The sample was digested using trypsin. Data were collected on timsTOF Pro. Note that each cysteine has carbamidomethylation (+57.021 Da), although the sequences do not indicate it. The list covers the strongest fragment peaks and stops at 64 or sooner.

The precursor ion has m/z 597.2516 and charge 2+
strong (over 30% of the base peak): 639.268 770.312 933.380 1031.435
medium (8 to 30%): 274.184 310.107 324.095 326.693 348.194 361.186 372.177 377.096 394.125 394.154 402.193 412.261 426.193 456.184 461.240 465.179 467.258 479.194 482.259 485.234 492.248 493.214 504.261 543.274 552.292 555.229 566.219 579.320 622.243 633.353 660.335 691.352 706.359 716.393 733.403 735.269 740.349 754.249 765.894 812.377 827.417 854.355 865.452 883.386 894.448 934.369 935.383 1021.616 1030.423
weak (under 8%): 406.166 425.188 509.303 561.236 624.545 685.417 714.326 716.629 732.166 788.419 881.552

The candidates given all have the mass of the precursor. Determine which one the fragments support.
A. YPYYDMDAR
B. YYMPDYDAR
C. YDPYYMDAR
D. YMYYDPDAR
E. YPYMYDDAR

Option E.

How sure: 0.99
Assignments: y6 at 770.31, y5 at 639.27, y7 at 933.38, y8 at 1030.42, b4 at 555.23, y3 at 361.19, y5-NH3 at 622.24, internal YDD at 394.13